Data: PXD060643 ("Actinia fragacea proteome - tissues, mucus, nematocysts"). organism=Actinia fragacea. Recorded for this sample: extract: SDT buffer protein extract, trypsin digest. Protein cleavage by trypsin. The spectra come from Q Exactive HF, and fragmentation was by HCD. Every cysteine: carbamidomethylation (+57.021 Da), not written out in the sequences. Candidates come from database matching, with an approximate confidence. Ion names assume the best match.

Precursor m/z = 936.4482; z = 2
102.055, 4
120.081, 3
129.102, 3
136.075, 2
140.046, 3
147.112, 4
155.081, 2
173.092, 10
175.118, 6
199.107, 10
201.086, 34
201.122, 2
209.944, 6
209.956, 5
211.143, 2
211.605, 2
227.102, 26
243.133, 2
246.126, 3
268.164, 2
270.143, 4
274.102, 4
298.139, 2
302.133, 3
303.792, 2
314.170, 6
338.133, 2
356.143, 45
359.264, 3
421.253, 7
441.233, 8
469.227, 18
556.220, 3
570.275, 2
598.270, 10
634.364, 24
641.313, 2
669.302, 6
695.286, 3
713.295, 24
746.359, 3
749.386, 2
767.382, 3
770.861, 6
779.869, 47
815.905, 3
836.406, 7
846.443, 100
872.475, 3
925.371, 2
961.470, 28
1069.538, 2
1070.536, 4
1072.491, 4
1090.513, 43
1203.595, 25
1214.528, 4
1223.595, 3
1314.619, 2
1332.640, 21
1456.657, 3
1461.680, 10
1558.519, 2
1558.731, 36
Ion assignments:
175.118: y1 +R
421.253: y3 +FV
634.364: y6 +GGV
749.386: y7 +D
846.443: y8 +P
961.470: y9 +D
1090.513: y10 +E
1203.595: y11 +I
1332.640: y12 +E
1461.680: y13 +E
1558.731: y14 +P
779.869: y14(2+)
836.406: y15(2+) +I
201.086: b2 +AE
314.170: b3 +I
669.302: b6 +PEE
1072.491: y10-H2O
1314.619: y12-H2O
770.861: y14-H2O(2+)
173.092: a2
641.313: a6
199.107: internal PE-CO
211.143: internal IP
227.102: internal PE
243.133: internal EI
338.133: internal PEE-H2O
356.143: internal PEE
469.227: internal EIPE
598.270: internal PEEIE
713.295: internal PEEIED
102.055: imm E
120.081: imm F
What it could be:
1) AEIPEEIEDPDGGVFVR, firm, 99%
Mods: none
Precursor error: -7.0 ppm
Explained intensity: 85%
Backbone bonds with an ion: 12 of 16
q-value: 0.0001
Peptide ends: one end was not made by the enzyme
Residues the ladder does not order: A1-E2, G12-V14, F15-V16